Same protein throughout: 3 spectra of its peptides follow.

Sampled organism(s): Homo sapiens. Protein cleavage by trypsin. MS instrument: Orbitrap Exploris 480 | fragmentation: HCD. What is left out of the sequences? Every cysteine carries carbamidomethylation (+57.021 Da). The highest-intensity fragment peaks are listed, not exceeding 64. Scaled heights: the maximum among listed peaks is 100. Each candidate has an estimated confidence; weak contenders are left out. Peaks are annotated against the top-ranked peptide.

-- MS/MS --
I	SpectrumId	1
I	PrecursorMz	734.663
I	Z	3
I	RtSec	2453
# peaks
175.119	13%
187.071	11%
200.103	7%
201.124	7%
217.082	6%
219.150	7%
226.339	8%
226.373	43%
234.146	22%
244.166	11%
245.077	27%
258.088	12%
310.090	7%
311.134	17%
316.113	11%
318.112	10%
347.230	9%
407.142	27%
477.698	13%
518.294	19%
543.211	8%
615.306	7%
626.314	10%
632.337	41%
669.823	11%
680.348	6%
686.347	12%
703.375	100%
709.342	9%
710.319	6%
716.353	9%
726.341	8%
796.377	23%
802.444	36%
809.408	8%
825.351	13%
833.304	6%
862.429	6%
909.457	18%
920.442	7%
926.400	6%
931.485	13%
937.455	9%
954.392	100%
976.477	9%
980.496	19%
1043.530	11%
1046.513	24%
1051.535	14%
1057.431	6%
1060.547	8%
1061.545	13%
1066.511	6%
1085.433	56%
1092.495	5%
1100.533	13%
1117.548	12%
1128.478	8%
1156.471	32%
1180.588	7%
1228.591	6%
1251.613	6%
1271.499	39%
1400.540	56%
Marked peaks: 187.071: internal-AD, 200.103: internal-AQ, 201.124: internal-LS, 217.082: internal-DE-CO, 234.146: y2, 245.077: internal-DE, 311.134: b3, 316.113: internal-ADE, 318.112: internal-MAD, 347.230: y3, 477.698: b8 2+, 518.294: y5, 615.306: y6-NH3, 632.337: y6, 686.347: y7-NH3, 703.375: y7, 710.319: b6, 802.444: y8, 825.351: b7, 926.400: a8, 931.485: y9, 954.392: b8, 1046.513: y10, 1057.431: a9, 1085.433: b9, 1100.533: y11-NH3, 1117.548: y11, 1128.478: a10, 1156.471: b10, 1271.499: b11, 1400.540: b12
Best candidate: [-17.0265]-QAQQDRDEMADEVANGNLSK
Estimated probability: 99%

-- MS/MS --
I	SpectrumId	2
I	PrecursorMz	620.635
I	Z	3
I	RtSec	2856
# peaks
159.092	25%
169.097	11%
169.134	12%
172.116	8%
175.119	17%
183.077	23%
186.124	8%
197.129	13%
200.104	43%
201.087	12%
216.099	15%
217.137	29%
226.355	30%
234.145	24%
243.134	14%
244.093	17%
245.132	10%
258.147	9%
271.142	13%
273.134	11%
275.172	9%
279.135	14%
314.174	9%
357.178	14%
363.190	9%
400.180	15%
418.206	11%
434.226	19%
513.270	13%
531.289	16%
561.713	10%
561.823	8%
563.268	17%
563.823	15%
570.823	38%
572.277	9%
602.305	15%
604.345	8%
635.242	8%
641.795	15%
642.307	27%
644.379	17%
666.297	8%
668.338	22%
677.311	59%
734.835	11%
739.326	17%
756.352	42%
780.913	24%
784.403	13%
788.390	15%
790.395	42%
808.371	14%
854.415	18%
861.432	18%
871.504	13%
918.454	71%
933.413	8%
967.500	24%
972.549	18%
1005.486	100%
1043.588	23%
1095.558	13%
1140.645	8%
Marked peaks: 183.077: b2-NH3, 200.104: b2, 201.087: internal-AE, 216.099: internal-SGA, 234.145: y2, 243.134: internal-EL, 244.093: internal-EN, 271.142: b3, 273.134: y5-H2O 2+, 314.174: internal-AEL, 357.178: internal-LEN, 363.190: y3, 400.180: b4, 434.226: y4, 513.270: b5, 563.268: y5, 642.307: b6, 677.311: y6, 739.326: b7-NH3, 756.352: b7, 790.395: y7, 861.432: y8, 918.454: y9, 1005.486: y10
Best candidate: AQAELENVSGALNEAESK
Estimated probability: 99%
Another precursor seems to contribute: VPATNLILGEGR (2+, m/z 620.36): 175.119: y1, 197.129: b2, 418.206: y4, 531.289: y5, 871.504: y8, 972.549: y9, 1043.588: y10, 1140.645: y11

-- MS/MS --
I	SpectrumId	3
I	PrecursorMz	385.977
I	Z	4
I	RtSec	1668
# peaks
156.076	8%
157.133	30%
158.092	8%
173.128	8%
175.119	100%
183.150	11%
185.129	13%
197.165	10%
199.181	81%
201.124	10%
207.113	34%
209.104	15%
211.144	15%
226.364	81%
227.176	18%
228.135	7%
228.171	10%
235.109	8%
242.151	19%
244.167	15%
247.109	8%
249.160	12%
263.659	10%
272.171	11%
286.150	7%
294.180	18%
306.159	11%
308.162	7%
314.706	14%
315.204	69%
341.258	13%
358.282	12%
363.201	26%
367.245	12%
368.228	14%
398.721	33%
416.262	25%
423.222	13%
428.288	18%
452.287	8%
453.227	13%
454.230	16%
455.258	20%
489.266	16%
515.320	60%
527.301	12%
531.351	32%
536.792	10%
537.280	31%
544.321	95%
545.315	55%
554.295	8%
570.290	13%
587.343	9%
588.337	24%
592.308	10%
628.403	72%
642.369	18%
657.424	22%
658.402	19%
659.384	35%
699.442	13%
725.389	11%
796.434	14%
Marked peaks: 211.144: b2-NH3, 228.171: b2, 244.167: y2, 341.258: b3, 363.201: y7 2+, 398.721: y8 2+, 452.287: b4-NH3, 455.258: y9 2+, 489.266: y5, 536.792: y10 2+, 588.337: y6, 592.308: y11-NH3 2+, 725.389: y7, 796.434: y8
Best candidate: KVIQYLAHVASSPK
Estimated probability: 99%
Another precursor seems to contribute: AALSLPAK (2+, m/z 385.74): 315.204: y3, 428.288: y4, 515.320: y5, 628.403: y6, 699.442: y7

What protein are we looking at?
Myosin-14 (MYH14, Q7Z406).